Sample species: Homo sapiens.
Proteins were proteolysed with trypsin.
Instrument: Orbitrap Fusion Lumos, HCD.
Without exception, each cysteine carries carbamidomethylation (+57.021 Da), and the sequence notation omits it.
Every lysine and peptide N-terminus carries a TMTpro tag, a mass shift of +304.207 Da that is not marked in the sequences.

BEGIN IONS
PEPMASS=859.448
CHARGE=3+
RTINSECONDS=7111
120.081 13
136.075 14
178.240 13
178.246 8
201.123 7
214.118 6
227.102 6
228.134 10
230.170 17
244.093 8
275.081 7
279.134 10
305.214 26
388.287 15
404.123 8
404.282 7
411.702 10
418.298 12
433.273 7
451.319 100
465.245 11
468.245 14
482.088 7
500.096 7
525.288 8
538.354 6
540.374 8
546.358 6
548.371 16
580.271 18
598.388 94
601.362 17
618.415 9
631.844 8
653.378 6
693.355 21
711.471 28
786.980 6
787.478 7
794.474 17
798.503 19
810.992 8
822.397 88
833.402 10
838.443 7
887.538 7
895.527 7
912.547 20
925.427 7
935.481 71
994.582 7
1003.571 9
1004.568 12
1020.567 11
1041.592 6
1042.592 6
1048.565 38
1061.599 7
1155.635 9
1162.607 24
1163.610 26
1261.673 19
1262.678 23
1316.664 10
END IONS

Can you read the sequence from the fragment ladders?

Precursor: m/z 859.448; charge: 3+; neutral mass: 2575.322 Da.

Take water plus a proton (19.018) as the start and read the y series from the C-terminus:
y1 451.319: +432.301 = K(+304.21)
y2 598.388: +147.069 = F
y3 711.471: +113.083 = L/I
y4 798.503: +87.032 = S
y5 912.547: +114.044 = N
y6 1041.592: +129.045 = E
y7 1155.635: +114.043 = N
From the final y ion to the full peptide (MH+): 1420.69 = an unresolved gap

Stepping through the b ions from the N-terminus, beginning from a proton (1.007):
b1 465.245: +464.238 = C(+57.02) with the terminal +304.21
b2 580.271: +115.026 = D
b3 693.355: +113.084 = L/I
b4 822.397: +129.042 = E
b5 935.481: +113.084 = L/I
b6 1048.565: +113.084 = L/I
b7 1162.607: +114.042 = N
b8 1261.673: +99.066 = V

The complement of y 1155.635 lies 160.03 from b 1261.673: C(+57.02)

Assigned peptide CDLELINVCNENSLFK, theoretical mass 2575.327 Da. The masses do not tell L from I, so that choice is not read from the ladders.

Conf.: very strong
Peak labels: {"451.319": "y1", "598.388": "y2", "822.397": "b4", "935.481": "b5", "1048.565": "b6", "711.471": "y3", "305.214": "cleaved tag", "1163.610": "b7 iso1", "1162.607": "b7", "1262.678": "b8 iso1", "693.355": "b3", "912.547": "y5", "1261.673": "b8", "798.503": "y4", "580.271": "b2", "120.081": "imm F", "1020.567": "a6", "465.245": "b1", "228.134": "internal IN", "1155.635": "y7", "244.093": "internal NE", "404.123": "internal CNE", "275.081": "internal CN", "201.123": "internal SL", "895.527": "y5-NH3", "1042.592": "y6 iso1", "1041.592": "y6", "214.118": "internal NV"}